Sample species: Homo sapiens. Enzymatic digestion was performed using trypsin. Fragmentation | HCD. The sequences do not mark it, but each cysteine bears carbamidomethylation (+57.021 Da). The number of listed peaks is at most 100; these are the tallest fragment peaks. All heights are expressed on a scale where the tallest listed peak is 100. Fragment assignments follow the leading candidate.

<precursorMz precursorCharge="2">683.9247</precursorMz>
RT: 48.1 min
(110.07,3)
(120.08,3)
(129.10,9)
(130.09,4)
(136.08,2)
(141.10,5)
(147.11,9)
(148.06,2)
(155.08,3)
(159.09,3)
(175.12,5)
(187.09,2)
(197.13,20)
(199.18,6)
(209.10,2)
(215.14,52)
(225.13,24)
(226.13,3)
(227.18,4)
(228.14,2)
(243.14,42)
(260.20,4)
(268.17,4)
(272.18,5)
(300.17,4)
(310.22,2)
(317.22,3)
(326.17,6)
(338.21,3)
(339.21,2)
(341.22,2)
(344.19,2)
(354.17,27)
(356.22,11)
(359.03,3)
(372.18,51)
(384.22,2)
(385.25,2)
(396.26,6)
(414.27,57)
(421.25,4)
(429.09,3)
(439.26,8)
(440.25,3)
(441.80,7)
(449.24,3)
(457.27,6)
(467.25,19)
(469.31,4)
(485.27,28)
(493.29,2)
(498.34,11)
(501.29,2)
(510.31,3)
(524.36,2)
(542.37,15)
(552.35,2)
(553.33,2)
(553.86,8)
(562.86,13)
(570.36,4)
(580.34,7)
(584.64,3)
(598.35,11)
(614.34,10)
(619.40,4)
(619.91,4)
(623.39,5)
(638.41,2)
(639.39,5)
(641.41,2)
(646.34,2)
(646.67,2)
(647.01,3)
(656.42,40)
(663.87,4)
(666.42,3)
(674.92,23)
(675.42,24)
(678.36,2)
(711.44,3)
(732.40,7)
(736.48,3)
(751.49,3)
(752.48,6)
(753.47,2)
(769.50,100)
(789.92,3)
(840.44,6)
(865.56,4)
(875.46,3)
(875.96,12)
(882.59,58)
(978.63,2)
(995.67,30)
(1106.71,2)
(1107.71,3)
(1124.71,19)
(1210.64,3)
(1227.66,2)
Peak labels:
147.11 → y1
260.20 → y2
317.22 → y3
414.27 → y4
542.37 → y5
656.42 → y6
769.50 → y7
385.25 → y7^2+
882.59 → y8
441.80 → y8^2+
995.67 → y9
498.34 → y9^2+
1124.71 → y10
562.86 → y10^2+
619.40 → y11^2+
243.14 → b2
372.18 → b3
485.27 → b4
598.35 → b5
129.10 → y1-H2O
130.09 → y1-NH3
396.26 → y4-H2O
639.39 → y6-NH3
865.56 → y8-NH3
1106.71 → y10-H2O
553.86 → y10-H2O^2+
225.13 → b2-H2O
354.17 → b3-H2O
467.25 → b4-H2O
580.34 → b5-H2O
215.14 → a2
344.19 → a3
457.27 → a4
570.36 → a5
674.92 → precursor-H2O^2+
155.08 → int(PG)
199.18 → int(LI-CO)
227.18 → int(LI)
228.14 → int(LN)
268.17 → int(PGL)
338.21 → int(LEL-H2O)
341.22 → int(ILN)
356.22 → int(LEL)
619.91 → y11^2+ iso1
675.42 → precursor-H2O^2+ iso1
Top hit: Q[Deamidated]LELILNKPGLK - 0.99
Formula: C63H111N15O18
Calculated monoisotopic mass: 1365.8232 Da
Mass error: +8.5 ppm
Cleavages seen: 11 of 11
Protein's organism: Homo sapiens
Stretches of unproven order: none